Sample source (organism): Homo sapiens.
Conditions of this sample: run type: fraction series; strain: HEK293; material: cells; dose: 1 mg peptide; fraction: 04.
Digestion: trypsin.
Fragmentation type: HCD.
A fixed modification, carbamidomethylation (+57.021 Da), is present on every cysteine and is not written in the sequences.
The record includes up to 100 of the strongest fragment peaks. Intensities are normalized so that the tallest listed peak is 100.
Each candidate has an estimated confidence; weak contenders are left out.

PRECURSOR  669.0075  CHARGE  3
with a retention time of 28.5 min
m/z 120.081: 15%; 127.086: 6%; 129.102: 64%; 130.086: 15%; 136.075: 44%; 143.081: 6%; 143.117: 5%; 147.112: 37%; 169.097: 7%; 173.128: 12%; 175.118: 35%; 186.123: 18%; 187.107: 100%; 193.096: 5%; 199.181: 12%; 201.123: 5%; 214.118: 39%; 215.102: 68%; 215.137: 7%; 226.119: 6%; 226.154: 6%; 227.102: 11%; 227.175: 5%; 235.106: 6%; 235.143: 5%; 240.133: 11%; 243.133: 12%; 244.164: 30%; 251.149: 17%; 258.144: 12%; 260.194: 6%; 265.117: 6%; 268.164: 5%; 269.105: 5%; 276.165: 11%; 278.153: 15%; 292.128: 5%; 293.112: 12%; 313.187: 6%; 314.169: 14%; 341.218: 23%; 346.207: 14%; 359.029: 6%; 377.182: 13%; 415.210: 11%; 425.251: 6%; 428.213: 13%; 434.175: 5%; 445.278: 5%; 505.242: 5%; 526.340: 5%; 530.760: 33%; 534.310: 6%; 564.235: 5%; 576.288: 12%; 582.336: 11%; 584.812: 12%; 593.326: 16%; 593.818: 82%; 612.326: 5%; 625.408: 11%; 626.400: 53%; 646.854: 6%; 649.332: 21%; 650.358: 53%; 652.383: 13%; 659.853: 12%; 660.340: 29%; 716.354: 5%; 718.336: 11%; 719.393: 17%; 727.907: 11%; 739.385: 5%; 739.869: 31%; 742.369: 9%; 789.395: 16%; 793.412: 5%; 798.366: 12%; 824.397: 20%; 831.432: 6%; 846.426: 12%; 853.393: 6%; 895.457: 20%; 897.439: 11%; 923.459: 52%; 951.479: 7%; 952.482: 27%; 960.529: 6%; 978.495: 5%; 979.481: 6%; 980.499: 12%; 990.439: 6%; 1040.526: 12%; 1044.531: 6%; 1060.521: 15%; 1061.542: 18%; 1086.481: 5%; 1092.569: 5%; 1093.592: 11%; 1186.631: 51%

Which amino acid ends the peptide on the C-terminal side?
Lysine (K)

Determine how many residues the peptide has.
17 residues.

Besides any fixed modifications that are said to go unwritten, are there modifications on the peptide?
Yes (deamidation on Q9).

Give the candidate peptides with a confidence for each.
DVVNVYEPQ(+0.98)LQHHVAQK (0.85); else DVVNVYEPQLQ(+0.98)HHVAQK (0.10)

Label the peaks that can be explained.
y1-H2O 129.102
y1-NH3 130.086
imm(Y) 136.075
y1 147.112
a2 187.107
b2 215.102
y2-NH3 258.144
internal VVN 313.187
b3 314.169
y3 346.207
internal NVY 377.182
b4 428.213
y4 445.278
y5 582.336
y10 2+ 593.818
y11-H2O 2+ 649.332
y6 719.393
y12 2+ 739.869
y13 2+ 789.395
y14 2+ 846.426
y8 960.529
y10 1186.631

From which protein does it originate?
UDP-N-acetylhexosamine pyrophosphorylase (UAP1, Q16222), residues 340 to 356.

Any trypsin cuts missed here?
There are none.